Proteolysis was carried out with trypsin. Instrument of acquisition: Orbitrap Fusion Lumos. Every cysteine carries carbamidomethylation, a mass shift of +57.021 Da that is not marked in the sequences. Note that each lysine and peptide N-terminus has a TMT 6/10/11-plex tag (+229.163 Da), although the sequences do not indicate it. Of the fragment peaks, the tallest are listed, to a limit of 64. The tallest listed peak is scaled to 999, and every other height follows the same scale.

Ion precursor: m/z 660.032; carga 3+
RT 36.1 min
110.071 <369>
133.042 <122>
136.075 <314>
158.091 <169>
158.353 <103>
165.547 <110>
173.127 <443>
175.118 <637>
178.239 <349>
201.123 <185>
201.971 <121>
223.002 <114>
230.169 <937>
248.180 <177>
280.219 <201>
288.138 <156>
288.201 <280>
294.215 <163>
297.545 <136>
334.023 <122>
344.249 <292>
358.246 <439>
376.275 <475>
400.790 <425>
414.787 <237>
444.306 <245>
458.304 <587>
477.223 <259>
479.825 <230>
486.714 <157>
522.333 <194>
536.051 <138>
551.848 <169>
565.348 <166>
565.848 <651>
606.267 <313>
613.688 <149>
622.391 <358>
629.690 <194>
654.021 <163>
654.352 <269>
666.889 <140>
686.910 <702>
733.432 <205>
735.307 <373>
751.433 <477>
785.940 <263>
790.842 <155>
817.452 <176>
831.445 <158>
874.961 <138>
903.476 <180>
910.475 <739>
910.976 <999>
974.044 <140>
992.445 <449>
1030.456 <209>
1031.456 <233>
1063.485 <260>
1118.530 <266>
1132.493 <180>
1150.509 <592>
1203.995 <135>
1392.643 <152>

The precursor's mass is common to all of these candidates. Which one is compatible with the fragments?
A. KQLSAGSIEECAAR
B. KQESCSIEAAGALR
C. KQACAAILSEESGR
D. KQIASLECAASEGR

Final answer: A, KQLSAGSIEECAAR. b and y ions matched to peaks: 17 for A, 4 for B, 3 for C and 6 for D.

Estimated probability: 99%
Peak labels:
C(cam) immonium 133.042
y1-NH3 158.091
int(LS-CO) 173.127
y1 175.118
int(LS) 201.123
cleaved tag 230.169
b1++ 294.215
b2++ 358.246
b3++ 414.787
b4++ 458.304
y4 477.223
b6++ 522.333
b7++ 565.848
y5 606.267
b8++ 622.391
p-H2O+++ 654.021
p-NH3+++ 654.352
b9++ 686.910
y6 735.307
b10++ 751.433
b11++ 831.445
y9 992.445
y10 1063.485
y11-H2O 1132.493
y11 1150.509